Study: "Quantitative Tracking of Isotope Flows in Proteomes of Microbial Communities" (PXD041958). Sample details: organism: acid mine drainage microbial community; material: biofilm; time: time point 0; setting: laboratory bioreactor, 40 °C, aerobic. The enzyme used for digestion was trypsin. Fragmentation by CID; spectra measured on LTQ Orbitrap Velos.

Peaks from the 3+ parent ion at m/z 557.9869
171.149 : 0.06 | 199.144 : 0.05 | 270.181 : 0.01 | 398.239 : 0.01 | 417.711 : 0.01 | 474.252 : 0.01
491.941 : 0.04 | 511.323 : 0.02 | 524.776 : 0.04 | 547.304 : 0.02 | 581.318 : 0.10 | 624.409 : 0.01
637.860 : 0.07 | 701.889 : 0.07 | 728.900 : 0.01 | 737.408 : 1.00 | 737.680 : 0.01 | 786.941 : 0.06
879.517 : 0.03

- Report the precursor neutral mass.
  The value is 1670.939 Da, the product of (m/z − 1.00728) and 3.

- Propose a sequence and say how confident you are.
  VVAQLLTLMDGLKDR, secure

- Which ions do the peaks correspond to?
  171.149 -> a(2), 199.144 -> b(2), 270.181 -> b(3), 398.239 -> b(4), 417.711 -> y(7)++, 474.252 -> y(8)++, 491.941 -> y(13)+++, 511.323 -> b(5), 524.776 -> y(9)++, 581.318 -> y(10)++, 624.409 -> b(6), 637.860 -> y(11)++, 701.889 -> y(12)++, 728.900 -> y(13)-NH3++, 737.408 -> y(13)++, 786.941 -> y(14)++